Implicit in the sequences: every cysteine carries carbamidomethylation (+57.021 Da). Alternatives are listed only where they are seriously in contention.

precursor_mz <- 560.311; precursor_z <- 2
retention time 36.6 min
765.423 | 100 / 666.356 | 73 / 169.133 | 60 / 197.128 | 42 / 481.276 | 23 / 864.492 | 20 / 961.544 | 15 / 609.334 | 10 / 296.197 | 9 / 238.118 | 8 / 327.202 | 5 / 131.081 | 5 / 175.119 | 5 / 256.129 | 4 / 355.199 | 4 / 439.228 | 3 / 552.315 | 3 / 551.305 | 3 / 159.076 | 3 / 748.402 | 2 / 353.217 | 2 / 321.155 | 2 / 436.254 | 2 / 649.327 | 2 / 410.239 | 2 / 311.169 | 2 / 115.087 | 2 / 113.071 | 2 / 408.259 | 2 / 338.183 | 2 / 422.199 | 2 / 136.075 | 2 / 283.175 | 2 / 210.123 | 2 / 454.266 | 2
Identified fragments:
a(2) 131.081
imm. Y 136.075
b(2) 159.076
internal PV-CO 169.133
y(1) 175.119
internal PV 197.128
b(3)-H2O 238.118
b(3) 256.129
internal PVV 296.197
y(2)-NH3 321.155
a(4) 327.202
y(2) 338.183
internal PVVG 353.217
b(4) 355.199
internal PVVGG 410.239
y(3)-NH3 422.199
b(5)-H2O 436.254
y(3) 439.228
b(5) 454.266
y(9)(2+) 481.276
precursor-H2O(2+) 551.305
y(4) 552.315
y(5) 609.334
y(6)-NH3 649.327
y(6) 666.356
y(7)-NH3 748.402
y(7) 765.423
y(8) 864.492
y(9) 961.544
Assignment: GTPVVGGLTYR (99%)
PTMs: none | Formula: C50H82N14O15 | Calculated monoisotopic mass: 1118.6084 Da | Share of listed intensity explained: 97% | Backbone bonds with an ion: 9 of 10

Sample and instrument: The sample comes from Homo sapiens. The spectra were recorded with HCD fragmentation.